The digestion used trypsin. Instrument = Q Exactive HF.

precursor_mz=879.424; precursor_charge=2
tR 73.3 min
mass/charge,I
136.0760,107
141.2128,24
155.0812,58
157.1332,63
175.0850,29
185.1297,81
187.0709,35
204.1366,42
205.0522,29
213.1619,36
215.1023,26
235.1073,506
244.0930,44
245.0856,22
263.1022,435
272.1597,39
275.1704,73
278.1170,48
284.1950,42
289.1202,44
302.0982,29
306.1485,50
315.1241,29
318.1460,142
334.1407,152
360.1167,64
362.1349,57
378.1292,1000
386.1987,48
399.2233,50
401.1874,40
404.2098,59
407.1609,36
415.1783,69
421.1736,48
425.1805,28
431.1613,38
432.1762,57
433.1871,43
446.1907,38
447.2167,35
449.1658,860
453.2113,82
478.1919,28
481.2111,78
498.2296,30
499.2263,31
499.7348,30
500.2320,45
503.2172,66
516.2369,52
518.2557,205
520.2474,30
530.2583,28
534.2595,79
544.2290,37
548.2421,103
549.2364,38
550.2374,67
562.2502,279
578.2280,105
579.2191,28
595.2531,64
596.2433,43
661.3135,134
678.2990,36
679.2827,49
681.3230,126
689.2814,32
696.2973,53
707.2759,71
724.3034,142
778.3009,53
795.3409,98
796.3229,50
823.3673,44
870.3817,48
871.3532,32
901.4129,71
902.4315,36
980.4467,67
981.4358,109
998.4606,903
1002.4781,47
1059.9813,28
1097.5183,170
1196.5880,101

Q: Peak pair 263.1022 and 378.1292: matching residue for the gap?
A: The peaks are 115.0270 apart, matching aspartate (D) with residue mass 115.0269.

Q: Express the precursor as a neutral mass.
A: 1756.833 Da, found by subtracting 1.00728 from the m/z and multiplying the difference by 2.

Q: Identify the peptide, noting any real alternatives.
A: DFDAIVVPGYYNEAGK
Confidence: 99%
Not ruled out: none found

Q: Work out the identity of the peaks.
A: 136.0760 -> Imm-Y, 155.0812 -> internal PG, 157.1332 -> internal AI-CO, 185.1297 -> internal AI, 187.0709 -> internal DA, 204.1366 -> y2, 235.1073 -> a2, 244.0930 -> internal NE, 263.1022 -> b2, 275.1704 -> y3, 284.1950 -> internal AIV, 318.1460 -> internal PGY, 334.1407 -> internal FDA, 360.1167 -> b3-H2O, 378.1292 -> b3, 386.1987 -> y4-H2O, 399.2233 -> internal DAIV, 404.2098 -> y4, 421.1736 -> a4, 431.1613 -> b4-H2O, 449.1658 -> b4, 478.1919 -> internal YNEA, 481.2111 -> internal PGYY, 499.7348 -> y9²⁺, 518.2557 -> y5, 562.2502 -> b5, 595.2531 -> internal PGYYN, 661.3135 -> b6, 681.3230 -> y6, 901.4129 -> y8, 980.4467 -> y9-H2O, 981.4358 -> y9-NH3, 998.4606 -> y9, 1097.5183 -> y10, 1196.5880 -> y11

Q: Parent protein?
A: Branched-chain amino acid ABC transporter, amino acid-binding protein (livJ, A0A0H2ZLW7, Streptococcus pneumoniae), residues 229 to 244.

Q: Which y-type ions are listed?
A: y2, y3, y4, y5, y6, y8, y9, y10 and y11.